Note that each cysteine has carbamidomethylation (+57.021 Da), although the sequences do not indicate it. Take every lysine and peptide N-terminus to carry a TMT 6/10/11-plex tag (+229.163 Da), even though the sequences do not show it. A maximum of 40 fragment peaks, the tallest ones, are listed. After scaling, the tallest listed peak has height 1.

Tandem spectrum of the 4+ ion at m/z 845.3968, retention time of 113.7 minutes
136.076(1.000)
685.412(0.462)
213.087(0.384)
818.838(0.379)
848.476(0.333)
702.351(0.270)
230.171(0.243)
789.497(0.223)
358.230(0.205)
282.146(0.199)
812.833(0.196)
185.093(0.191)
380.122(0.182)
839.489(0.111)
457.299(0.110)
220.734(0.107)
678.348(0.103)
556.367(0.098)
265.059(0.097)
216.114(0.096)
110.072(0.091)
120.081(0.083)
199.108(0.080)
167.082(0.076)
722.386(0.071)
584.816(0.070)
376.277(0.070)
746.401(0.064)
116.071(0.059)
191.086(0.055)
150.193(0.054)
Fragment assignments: 116.071 is y1 +P | 380.122 is y3 +PS(ph) | 358.230 is b1 +Q | 457.299 is b2 +V | 556.367 is b3 +V | 685.412 is b4 +E | 848.476 is b5 +Y | 185.093 is y2-98 | 265.059 is y2-18 | 282.146 is y3-98 | 199.108 is TP internal | 136.076 is Imm-Y | 230.171 is intact tag
Peptide matches: {"QVVEYYASQGIS(ph)PGAPRPSTPAM(ox)TPSPS(ph)P selected as M+1": "20%", "QVVEYYASQGISPGAPRPST(ph)PAM(ox)TPSPS(ph)P selected as M+1": "15%", "QVVEYYASQGISPGAPRPSTPAM(ox)T(ph)PSPS(ph)P selected as M+1": "15%", "QVVEYYASQGISPGAPRPSTPAM(ox)TPS(ph)PS(ph)P selected as M+1": "15%"}
Positional isomers that this scan does not fully resolve.
Measured neutral mass: 3377.558 Da (M+1 peak)

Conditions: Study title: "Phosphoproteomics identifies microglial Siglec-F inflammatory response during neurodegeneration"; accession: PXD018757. The analysed material came from Mus musculus. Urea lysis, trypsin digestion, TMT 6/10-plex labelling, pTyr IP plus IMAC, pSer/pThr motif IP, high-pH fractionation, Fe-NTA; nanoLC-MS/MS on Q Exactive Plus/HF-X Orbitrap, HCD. The sample: method: TMT labelled, phosphopeptide enrichment, LC-MS/MS. Digestion protease: trypsin. The technique used to fragment the peptides was HCD.